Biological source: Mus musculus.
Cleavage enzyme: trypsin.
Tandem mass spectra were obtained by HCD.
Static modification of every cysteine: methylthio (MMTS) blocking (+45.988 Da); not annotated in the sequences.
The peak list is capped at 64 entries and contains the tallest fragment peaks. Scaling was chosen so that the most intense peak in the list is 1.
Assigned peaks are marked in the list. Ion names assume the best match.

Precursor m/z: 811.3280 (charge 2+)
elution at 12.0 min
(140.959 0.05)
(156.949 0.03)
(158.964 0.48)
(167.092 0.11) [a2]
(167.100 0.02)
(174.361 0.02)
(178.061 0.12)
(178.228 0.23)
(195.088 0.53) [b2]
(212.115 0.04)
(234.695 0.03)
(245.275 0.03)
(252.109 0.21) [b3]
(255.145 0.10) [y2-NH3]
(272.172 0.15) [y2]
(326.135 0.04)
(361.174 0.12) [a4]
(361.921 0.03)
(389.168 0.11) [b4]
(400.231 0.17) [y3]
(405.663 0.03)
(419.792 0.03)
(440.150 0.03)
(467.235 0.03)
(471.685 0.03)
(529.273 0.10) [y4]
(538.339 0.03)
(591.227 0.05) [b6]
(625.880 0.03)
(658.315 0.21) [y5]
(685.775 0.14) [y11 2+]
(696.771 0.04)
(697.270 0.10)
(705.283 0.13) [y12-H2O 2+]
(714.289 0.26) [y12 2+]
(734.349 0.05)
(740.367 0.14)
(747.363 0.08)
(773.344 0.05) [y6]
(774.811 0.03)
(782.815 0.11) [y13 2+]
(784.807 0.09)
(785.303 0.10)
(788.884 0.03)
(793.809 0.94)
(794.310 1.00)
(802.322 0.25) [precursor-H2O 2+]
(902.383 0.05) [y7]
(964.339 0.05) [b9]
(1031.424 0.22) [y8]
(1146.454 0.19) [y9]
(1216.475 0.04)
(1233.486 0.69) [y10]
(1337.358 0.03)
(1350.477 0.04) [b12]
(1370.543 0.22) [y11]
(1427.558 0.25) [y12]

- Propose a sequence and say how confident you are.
  1. GHGHSDEEDEEQPR, probability 99%

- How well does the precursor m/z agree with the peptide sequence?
  The calculated m/z is 811.3273, so the error is +0.9 ppm.

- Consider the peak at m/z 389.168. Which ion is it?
  It is b4 at m/z 389.168: the first 4 residues (GHGH), charge 1+.